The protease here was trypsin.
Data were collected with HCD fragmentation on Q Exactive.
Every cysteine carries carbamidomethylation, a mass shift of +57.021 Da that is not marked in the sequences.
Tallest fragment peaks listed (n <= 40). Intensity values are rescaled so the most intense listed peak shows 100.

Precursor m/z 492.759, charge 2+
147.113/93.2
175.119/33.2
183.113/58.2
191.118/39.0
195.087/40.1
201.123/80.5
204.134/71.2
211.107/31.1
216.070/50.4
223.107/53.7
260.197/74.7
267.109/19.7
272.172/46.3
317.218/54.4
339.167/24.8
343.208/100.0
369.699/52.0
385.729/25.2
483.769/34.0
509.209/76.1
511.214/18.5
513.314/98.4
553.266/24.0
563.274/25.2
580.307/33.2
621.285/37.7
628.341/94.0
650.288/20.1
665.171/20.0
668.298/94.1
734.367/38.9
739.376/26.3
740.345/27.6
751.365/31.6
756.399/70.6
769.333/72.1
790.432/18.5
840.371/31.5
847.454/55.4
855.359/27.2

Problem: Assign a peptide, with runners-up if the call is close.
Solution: HGGTLSDLGK - 95%

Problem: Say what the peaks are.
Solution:
- y1, 147.113
- y2, 204.134
- y3, 317.218
- y8, 790.432
- y9, 847.454
- b2, 195.087
- b6, 553.266
- b7, 668.298
- b7-H2O, 650.288

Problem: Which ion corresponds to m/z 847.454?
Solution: m/z 847.454 = y9; the last 9 residues (GGTLSDLGK), charge 1+.

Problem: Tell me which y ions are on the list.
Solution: y1, y2, y3, y8 and y9.